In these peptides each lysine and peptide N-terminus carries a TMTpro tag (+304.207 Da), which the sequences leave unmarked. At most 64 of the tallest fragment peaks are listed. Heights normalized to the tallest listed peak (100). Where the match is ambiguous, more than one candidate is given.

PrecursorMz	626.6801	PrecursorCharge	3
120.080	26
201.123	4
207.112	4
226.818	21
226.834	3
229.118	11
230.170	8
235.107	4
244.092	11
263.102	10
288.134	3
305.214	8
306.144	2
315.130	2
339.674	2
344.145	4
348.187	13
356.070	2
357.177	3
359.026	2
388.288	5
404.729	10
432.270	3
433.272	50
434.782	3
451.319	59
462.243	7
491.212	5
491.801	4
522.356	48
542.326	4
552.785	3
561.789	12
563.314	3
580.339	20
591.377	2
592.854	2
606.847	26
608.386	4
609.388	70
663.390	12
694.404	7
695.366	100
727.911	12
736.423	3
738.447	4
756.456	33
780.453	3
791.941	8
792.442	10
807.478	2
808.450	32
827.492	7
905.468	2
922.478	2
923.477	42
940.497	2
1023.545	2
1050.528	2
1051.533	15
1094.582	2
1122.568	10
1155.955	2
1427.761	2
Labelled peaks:
y1 +K	451.319
y2 +A	522.356
y3 +S	609.388
y4 +F	756.456
y5 +A	827.492
b1 +Q	433.272
b2 +F	580.339
b3 +D	695.366
b4 +L	808.450
b5 +D	923.477
b6 +Q	1051.533
b7 +A	1122.568
y3-H2O	591.377
y4-H2O	738.447
b2-NH3	563.314
b5-H2O	905.468
a4	780.453
a6	1023.545
a7	1094.582
internal-DL-CO	201.123
internal-FS-CO	207.112
internal-DL	229.118
internal-FS	235.107
internal-DQ	244.092
internal-FD	263.102
internal-AFS-H2O	288.134
internal-AFS	306.144
internal-DQA	315.130
internal-DLD	344.145
internal-LDQ	357.177
internal-FDLD	491.212
imm. F	120.080
cleaved tag	305.214
Ranked matches: {"QFDLDQAFSAK": "99%"}
Calculated monoisotopic mass: 1877.0180 Da; Intensity explained: 75%; Bond coverage: 10 of 10; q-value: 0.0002; Measured neutral mass: 1877.018 Da; Order not shown by the fragments: none

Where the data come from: The digest was prepared with trypsin. Spectrometer: Orbitrap Fusion Lumos.